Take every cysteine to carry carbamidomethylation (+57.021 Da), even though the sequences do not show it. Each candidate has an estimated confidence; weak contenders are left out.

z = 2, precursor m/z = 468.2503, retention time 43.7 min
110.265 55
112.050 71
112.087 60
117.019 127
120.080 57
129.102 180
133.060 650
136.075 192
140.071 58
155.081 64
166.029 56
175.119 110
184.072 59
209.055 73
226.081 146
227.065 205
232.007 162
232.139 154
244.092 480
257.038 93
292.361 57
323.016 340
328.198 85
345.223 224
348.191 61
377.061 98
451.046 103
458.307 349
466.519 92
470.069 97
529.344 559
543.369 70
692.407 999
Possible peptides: {"DQYAIIGR": "99%"}
Modified residues: none
Error: -1.3 ppm
Taxon: Brassica napus
Residues the ladder does not order: D1-Q2
Ion assignments: {"y6": 692.407, "y5": 529.344, "b2": 244.092, "y4": 458.307, "y3": 345.223, "b2-NH3": 227.065, "immonium Y": 136.075, "y2": 232.139, "b2-H2O": 226.081, "y1": 175.119, "y3-NH3": 328.198, "internal YAI": 348.191, "immonium R-NH3": 112.087}

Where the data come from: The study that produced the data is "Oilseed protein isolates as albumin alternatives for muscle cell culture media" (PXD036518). Alkaline extraction (pH 12.5), acid precipitation (pH 4.5), resolubilization at pH 7.2, 3 kDa ultrafiltration; DTT/IAA, S-trap trypsin digestion; nanoLC C18 100-min gradient, Orbitrap Exploris 480 DDA. Conditions of this sample: organism: Brassica napus; material: rapeseed protein isolate; extract: alkaline extraction, acid precipitation, soluble at pH 7.2, ultrafiltration 3 kDa. Cleavage enzyme: trypsin. MS/MS on Orbitrap Exploris 480, fragmentation by HCD.